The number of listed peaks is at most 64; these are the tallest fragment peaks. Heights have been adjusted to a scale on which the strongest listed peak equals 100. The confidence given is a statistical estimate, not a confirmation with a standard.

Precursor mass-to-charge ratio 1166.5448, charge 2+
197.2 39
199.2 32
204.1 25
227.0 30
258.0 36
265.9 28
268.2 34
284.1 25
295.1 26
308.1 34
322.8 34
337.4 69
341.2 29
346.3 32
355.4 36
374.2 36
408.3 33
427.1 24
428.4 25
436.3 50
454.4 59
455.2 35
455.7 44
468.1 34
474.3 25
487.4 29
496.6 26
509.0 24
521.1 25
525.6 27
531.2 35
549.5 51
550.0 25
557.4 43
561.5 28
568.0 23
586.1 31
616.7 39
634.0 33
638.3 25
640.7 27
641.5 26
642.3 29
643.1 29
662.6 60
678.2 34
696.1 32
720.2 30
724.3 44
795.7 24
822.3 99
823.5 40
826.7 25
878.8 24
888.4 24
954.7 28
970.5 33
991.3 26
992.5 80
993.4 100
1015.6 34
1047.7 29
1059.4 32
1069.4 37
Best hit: APVSVAC(+57.02)GGESPLDGIC(+57.02)LSEADK 90%
Modifications: carbamidomethylation on C7 and carbamidomethylation on C17; Chemical formula: C96H158N26O37S2; Calculated mass: 2331.0723 Da; Precursor mass error: +1.2 ppm; Share of listed intensity explained: 26%; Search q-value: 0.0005; Source protein: Transforming acidic coiled-coil-containing protein 1 (Tacc1, Q6Y685); Location: 550-572; Protein's organism: Mus musculus; Measured neutral mass: 2331.075 Da; Residues the ladder does not order: A1-V3, C7-S11, P12-D14, G15-I16, S19-K23
Peaks accounted for:
y7: 822.3
y9: 992.5
b4-H2O: 337.4
y6: 662.6
b5: 454.4
y5: 549.5
y7 isotope: 823.5
b4: 355.4
b3: 268.2
b11: 1015.6
b6: 525.6

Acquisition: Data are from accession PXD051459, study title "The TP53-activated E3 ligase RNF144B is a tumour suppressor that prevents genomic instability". Biological source: Mus musculus. Conditions of this sample: material: oncogene-expressing (E1A, HRas G12V) mouse embryonic fibroblasts; genotype: Rnf144b knockdown (shRNA); medium: DMEM with 10% FBS. Digestion enzyme: trypsin. For these measurements the instrument was Orbitrap Eclipse and fragmentation was done by HCD. Fragment tolerance: 0.5 m/z.